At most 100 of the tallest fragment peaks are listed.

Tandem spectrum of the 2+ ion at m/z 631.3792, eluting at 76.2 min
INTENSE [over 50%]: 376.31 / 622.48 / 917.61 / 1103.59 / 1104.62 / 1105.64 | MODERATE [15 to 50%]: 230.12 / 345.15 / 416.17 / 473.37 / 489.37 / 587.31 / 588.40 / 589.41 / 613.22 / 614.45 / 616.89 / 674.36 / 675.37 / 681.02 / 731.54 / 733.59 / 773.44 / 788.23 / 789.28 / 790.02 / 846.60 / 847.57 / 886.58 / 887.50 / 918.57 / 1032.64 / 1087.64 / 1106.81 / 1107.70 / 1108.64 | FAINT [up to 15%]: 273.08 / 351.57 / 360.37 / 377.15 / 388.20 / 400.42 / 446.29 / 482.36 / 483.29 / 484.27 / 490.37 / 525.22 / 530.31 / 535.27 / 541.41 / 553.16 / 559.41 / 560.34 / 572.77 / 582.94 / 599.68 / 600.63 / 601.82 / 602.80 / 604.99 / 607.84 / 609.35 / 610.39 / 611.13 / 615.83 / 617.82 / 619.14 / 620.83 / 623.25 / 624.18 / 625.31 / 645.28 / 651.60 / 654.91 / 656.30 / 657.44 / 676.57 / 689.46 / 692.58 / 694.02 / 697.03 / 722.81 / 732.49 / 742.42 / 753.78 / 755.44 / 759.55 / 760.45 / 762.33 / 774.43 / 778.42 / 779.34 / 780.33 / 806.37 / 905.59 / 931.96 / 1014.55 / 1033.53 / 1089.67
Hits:
- (+229.16)-DAGGGSVLK(+229.16) (prob. 0.99)
Modified residues: a TMT 6/10/11-plex tag on the N-terminus and a TMT 6/10/11-plex tag on K9
Calculated mass: 1260.7443 Da
Precursor error: -0.4 ppm
Intensity explained: 35%
Bonds covered: 8 of 8
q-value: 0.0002
Source protein: Histamine H1 receptor (HRH1, P35367)
Protein's organism: Homo sapiens
Stretches of unproven order: none
Fragment assignments: 345.15 [b1]; 376.31 [y1]; 377.15 [y1 M+1]; 388.20 [a2]; 416.17 [b2]; 473.37 [b3]; 489.37 [y2]; 490.37 [y2 M+1]; 530.31 [b4]; 587.31 [b5]; 588.40 [y3]; 622.48 [parent-18(2+)]; 656.30 [b6-18]; 674.36 [b6]; 675.37 [b6 M+1]; 732.49 [y5]; 755.44 [b7-18]; 773.44 [b7]; 774.43 [b7 M+1]; 846.60 [y7]; 847.57 [y7 M+1]; 886.58 [b8]; 917.61 [y8]; 918.57 [y8 M+1]

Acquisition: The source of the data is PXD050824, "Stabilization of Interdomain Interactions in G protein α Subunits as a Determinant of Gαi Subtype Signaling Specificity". Organism: Homo sapiens. Proteolysis: trypsin. The instrument was Orbitrap Fusion, and the fragmentation method was CID. The fragment scans are low resolution (about ±0.5 m/z).